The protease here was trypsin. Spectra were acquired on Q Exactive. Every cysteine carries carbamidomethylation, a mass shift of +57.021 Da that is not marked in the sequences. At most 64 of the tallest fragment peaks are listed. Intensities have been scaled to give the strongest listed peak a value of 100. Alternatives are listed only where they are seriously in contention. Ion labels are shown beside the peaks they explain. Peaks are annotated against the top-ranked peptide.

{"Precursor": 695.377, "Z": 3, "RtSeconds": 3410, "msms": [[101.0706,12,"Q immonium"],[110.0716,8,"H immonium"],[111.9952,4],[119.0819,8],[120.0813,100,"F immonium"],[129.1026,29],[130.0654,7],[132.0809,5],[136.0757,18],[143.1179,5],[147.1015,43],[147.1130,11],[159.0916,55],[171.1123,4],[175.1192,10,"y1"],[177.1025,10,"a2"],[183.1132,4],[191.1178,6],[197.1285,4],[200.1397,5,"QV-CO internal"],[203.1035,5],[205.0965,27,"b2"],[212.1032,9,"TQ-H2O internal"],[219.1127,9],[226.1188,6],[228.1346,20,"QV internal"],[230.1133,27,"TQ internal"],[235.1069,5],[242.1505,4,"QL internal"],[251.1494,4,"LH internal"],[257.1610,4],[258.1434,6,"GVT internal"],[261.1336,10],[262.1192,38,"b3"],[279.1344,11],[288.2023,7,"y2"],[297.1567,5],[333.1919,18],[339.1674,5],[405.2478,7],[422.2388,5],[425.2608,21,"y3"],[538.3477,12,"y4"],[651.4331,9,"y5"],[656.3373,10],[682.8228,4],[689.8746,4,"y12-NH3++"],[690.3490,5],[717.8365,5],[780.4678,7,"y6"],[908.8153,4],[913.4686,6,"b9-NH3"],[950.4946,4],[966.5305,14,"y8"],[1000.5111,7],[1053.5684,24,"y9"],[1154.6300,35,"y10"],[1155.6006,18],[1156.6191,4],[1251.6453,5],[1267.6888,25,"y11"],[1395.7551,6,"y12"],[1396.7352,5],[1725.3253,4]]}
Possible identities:
* FGGVTQVQLTSGEELLHLR, 99%
Elemental formula: C92H150N26O29; Calculated monoisotopic mass: 2083.1062 Da; Bonds covered: 13 of 18; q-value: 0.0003; Neutral mass: 2083.109 Da